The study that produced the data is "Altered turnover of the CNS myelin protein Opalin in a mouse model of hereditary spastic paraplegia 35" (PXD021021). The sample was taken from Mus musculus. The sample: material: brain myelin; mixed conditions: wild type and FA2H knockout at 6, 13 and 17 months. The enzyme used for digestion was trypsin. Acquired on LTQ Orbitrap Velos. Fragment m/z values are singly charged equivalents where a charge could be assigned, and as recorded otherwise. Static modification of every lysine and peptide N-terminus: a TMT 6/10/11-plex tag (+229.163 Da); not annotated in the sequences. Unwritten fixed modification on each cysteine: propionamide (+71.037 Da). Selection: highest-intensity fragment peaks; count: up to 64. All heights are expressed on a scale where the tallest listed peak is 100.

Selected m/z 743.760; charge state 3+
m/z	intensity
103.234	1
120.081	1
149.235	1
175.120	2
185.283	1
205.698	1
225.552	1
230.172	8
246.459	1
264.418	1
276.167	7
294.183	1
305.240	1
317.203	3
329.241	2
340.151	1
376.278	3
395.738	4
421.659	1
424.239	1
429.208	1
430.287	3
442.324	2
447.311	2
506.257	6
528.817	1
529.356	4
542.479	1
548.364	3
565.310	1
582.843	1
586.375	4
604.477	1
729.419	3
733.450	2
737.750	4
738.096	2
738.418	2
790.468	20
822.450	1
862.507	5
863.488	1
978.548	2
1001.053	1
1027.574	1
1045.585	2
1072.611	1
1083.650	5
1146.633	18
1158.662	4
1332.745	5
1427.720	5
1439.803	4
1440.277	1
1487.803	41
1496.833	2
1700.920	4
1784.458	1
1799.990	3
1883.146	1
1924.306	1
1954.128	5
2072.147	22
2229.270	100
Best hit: SLVGFGPPVPAKDTETR
Confidence: 0.99
Other contenders: n/a
PTMs: only the fixed ones
Calculated monoisotopic mass: 2228.2571 Da
Bonds covered: 11 of 16
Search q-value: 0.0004
Taxon: Mus musculus
Precursor neutral mass: 2228.258 Da
Fragment matches:
103.234	1	?
120.081	1	imm F
149.235	1	?
175.120	2	y1
185.283	1	?
205.698	1	?
225.552	1	?
230.172	8	cleaved tag
246.459	1	?
264.418	1	?
276.167	7	y2
294.183	1	internal PPV
305.240	1	?
317.203	3	b1
329.241	2	?
340.151	1	?
376.278	3	?
395.738	4	?
421.659	1	?
424.239	1	?
429.208	1	?
430.287	3	b2
442.324	2	?
447.311	2	?
506.257	6	y4
528.817	1	?
529.356	4	b3
542.479	1	?
548.364	3	?
565.310	1	y8-17^2
582.843	1	?
586.375	4	b4
604.477	1	?
729.419	3	?
733.450	2	b5
737.750	4	parent-18^3
738.096	2	parent-17^3
738.418	2	?
790.468	20	b6
822.450	1	y13^2
862.507	5	b13^2
863.488	1	?
978.548	2	y6
1001.053	1	?
1027.574	1	?
1045.585	2	?
1072.611	1	?
1083.650	5	b9
1146.633	18	y8
1158.662	4	?
1332.745	5	?
1427.720	5	?
1439.803	4	y11
1440.277	1	?
1487.803	41	?
1496.833	2	y12
1700.920	4	y14
1784.458	1	?
1799.990	3	y15
1883.146	1	?
1924.306	1	?
1954.128	5	b15
2072.147	22	?
2229.270	100	parent